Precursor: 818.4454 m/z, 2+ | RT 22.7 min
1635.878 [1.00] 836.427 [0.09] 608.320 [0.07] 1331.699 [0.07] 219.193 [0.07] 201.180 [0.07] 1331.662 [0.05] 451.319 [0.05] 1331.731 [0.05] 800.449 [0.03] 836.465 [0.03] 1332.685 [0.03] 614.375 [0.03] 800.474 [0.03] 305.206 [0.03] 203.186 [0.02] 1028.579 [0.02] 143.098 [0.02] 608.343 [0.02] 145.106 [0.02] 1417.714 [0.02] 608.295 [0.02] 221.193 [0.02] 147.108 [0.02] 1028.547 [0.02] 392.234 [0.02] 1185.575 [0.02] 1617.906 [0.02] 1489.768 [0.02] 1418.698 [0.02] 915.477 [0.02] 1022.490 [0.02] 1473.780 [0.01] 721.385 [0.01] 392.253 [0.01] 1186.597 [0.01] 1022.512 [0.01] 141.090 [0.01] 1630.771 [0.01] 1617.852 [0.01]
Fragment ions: 392.253 -> b1, 451.319 -> y1, 608.320 -> b3, 614.375 -> y2, 800.449 -> y3, 836.427 -> b5, 915.477 -> y4, 1022.512 -> b6, 1028.579 -> y5, 1185.575 -> b7, 1635.878 -> precursor
ID: (itraq8)-STN(deam)LDWYK(itraq8) (prob. 0.95)
Formula: C61[13C]14H114N16[15N]2O22; Calculated monoisotopic mass: 1634.8765 Da; Explained intensity: 64%; Backbone bonds with an ion: 6 of 7; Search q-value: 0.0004; Measured neutral mass: 1634.876 Da

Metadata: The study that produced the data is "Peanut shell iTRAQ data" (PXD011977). Taxon: Arachis hypogaea. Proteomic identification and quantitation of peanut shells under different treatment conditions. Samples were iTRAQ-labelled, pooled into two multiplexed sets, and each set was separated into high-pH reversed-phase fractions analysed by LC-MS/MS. The sample: run type: fraction series; material: shell; extract: high-pH reversed-phase peptide fraction; itraq channels: mixed treatment conditions. Digestion: trypsin. Analysis was carried out on TripleTOF 5600.